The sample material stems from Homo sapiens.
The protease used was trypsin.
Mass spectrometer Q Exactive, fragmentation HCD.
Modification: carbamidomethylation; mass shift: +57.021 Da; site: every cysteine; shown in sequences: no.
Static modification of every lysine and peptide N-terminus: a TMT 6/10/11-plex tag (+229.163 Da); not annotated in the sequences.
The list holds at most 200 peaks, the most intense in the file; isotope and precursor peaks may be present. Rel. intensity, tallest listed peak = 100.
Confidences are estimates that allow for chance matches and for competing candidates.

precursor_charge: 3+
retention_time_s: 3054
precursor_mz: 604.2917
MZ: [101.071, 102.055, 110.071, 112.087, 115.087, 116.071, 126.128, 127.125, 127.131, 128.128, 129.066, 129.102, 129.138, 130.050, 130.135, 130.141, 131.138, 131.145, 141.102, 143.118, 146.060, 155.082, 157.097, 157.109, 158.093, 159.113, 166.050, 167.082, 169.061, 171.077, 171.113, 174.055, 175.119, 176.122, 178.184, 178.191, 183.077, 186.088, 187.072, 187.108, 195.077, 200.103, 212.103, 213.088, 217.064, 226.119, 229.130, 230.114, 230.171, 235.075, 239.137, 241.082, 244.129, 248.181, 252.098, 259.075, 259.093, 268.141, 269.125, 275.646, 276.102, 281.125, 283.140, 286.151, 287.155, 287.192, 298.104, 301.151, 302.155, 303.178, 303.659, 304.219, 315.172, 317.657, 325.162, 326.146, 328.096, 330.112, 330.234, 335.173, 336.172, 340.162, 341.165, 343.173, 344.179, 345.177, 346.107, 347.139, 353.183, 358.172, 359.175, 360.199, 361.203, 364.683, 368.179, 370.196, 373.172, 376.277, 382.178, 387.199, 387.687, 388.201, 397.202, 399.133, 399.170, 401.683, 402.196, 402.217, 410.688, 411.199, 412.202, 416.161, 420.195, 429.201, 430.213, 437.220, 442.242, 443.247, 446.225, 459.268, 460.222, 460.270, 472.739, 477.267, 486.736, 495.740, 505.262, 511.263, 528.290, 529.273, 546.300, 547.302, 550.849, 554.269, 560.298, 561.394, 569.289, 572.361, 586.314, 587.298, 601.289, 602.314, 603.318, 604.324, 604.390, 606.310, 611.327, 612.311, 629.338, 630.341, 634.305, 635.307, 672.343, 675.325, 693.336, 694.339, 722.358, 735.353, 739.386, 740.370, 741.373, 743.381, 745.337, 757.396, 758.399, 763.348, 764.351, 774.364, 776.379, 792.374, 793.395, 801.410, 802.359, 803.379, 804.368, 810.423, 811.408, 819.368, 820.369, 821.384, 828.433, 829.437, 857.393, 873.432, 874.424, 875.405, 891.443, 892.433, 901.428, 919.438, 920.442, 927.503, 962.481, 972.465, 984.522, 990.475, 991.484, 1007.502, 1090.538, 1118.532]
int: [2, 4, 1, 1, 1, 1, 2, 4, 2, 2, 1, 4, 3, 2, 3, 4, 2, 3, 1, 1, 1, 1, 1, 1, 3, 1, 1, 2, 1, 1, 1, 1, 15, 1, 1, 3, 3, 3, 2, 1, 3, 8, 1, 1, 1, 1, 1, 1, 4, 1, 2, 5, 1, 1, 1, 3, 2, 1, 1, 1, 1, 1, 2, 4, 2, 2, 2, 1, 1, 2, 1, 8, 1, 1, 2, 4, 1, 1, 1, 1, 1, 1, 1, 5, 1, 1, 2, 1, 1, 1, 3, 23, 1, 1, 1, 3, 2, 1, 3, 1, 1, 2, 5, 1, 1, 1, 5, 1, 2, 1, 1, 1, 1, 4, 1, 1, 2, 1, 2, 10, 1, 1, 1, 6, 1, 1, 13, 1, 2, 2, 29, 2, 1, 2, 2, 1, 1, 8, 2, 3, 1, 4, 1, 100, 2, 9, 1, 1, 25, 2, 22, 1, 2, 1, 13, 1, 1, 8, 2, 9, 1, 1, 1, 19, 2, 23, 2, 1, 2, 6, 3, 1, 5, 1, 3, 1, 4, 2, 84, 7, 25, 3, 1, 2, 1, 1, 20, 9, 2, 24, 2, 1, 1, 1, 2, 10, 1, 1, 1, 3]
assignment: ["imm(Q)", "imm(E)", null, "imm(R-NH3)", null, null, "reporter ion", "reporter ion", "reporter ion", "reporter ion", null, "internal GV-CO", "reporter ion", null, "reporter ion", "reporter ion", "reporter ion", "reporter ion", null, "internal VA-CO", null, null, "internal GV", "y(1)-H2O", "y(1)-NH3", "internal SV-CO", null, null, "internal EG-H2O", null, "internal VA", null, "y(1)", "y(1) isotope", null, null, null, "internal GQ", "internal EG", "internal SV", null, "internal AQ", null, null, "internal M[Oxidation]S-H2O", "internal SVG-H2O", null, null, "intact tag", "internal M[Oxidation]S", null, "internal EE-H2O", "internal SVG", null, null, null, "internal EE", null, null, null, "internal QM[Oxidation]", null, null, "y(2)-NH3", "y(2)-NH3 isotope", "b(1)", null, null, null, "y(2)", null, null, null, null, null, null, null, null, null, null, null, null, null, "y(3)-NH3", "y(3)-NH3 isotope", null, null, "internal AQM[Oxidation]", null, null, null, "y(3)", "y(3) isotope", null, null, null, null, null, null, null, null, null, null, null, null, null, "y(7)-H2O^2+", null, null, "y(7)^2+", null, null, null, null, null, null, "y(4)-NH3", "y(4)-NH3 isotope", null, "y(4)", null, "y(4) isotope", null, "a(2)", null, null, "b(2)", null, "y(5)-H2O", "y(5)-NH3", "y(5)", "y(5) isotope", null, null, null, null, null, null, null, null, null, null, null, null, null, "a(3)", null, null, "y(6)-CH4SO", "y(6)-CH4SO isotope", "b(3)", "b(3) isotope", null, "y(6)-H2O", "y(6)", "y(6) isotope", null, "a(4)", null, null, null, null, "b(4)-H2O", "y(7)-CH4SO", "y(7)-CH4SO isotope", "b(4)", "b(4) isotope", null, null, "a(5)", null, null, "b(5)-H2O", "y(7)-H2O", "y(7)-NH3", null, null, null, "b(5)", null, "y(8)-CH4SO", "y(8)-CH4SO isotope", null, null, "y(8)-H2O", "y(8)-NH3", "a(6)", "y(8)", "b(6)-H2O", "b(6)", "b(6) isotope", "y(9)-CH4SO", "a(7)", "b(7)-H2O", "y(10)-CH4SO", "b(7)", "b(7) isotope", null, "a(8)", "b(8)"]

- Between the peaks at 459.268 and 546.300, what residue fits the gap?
  A difference of 87.032 is observed; it matches serine (S), residue mass 87.032.

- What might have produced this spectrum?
  - GW[Dioxidation]EEGVAQM[Oxidation]SVGQR, 0.90

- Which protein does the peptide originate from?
  Peptidyl-prolyl cis-trans isomerase FKBP1A (FKBP1A, P62942), residues 59 to 72.

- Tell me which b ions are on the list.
  b1, b2, b3, b4, b5, b6, b7 and b8.